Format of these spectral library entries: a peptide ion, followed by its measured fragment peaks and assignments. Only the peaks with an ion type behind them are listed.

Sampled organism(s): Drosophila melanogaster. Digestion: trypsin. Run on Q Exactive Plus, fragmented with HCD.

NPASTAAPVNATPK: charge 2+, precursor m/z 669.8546
```
129.103; 12 "y1-H2O"
141.102; 5 "internal PA-CO"
169.097; 12 "internal PA"
184.108; 20 "a2"
195.077; 15 "b2-NH3"
212.103; 100 "b2"
226.155; 7 "y2-H2O"
238.119; 5 "internal PAS-H2O"
244.166; 37 "y2"
256.130; 12 "internal PAS"
265.130; 30 "b3-H2O"
266.114; 41 "b3-NH3"
283.140; 41 "b3"
345.213; 9 "y3"
352.162; 15 "b4-H2O"
353.146; 18 "b4-NH3"
357.177; 4 "internal PAST"
370.173; 18 "b4"
453.209; 19 "b5-H2O"
483.255; 11 "internal PVNAT"
499.251; 4 "internal PASTAA"
524.249; 14 "b6-H2O"
525.232; 5 "b6-NH3"
530.295; 5 "y5"
542.257; 10 "b6"
595.284; 5 "b7-H2O"
603.828; 9 "y13-H2O²⁺"
612.835; 12 "y13²⁺"
613.294; 6 "b7"
660.851; 7 "precursor-H2O²⁺"
708.404; 7 "y7-H2O"
726.416; 68 "y7"
797.452; 62 "y8"
868.490; 61 "y9"
969.536; 43 "y10"
1038.557; 8 "y11-H2O"
1056.568; 77 "y11"
1127.605; 26 "y12"
```
Assignment confidence: confident